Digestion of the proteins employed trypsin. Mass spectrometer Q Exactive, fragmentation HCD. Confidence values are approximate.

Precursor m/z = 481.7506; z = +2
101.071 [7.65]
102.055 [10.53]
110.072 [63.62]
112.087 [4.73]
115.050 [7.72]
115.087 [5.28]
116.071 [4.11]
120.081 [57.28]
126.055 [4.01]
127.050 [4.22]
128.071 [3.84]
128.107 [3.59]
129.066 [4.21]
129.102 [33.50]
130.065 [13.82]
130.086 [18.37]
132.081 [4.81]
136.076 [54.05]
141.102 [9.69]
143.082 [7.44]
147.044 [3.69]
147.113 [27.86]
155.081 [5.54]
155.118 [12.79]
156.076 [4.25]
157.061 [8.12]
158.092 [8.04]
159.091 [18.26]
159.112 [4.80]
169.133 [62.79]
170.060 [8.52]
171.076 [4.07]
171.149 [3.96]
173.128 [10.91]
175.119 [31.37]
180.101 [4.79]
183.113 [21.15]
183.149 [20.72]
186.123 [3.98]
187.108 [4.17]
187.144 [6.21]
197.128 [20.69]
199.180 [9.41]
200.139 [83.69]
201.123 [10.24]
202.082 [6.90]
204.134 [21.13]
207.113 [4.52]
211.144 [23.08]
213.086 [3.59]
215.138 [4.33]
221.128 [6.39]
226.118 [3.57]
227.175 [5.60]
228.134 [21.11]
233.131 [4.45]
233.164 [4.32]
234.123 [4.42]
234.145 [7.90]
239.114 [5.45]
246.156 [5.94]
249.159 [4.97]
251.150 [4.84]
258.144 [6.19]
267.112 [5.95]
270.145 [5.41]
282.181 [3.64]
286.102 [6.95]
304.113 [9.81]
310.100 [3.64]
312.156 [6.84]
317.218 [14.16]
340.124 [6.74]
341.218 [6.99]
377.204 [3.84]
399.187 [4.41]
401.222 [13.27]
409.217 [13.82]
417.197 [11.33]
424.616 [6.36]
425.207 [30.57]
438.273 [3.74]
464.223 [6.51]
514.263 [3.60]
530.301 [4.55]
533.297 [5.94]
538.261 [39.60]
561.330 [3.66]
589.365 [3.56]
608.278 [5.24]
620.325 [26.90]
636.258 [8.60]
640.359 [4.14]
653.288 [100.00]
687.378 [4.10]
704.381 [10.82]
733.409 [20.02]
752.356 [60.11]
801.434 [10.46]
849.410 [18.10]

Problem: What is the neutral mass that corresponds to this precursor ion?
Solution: Multiplying (m/z − 1.00728) by 2 gives a neutral mass of 961.487 Da.

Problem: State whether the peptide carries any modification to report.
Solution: Yes. The peptide carries the following: deamidation on N4.

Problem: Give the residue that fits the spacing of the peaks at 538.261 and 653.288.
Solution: The interval measures 115.027 and matches asparagine (N) with deamidation, residue mass 115.027.

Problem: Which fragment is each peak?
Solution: 102.055 (E immonium) | 112.087 (R-NH3 immonium) | 120.081 (F immonium) | 158.092 (y1-NH3) | 175.119 (y1) | 183.149 (a2) | 211.144 (b2) | 312.156 (internal PVN[Deamidated]) | 409.217 (y3) | 425.207 (y7^2) | 538.261 (y4) | 636.258 (y5-NH3) | 653.288 (y5) | 752.356 (y6) | 849.410 (y7)

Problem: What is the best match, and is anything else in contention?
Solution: LPVN[Deamidated]ESFR (firm, 99%)

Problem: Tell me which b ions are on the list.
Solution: b2.

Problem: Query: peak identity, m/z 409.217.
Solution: Assignment for m/z 409.217: y3, i.e. the last 3 residues (SFR), charge 1+.

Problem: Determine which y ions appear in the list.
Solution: y1, y3, y4, y5, y6 and y7.

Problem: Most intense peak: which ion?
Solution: The ion at m/z 653.288 is y5, corresponding to the last 5 residues (NESFR), charge 1+.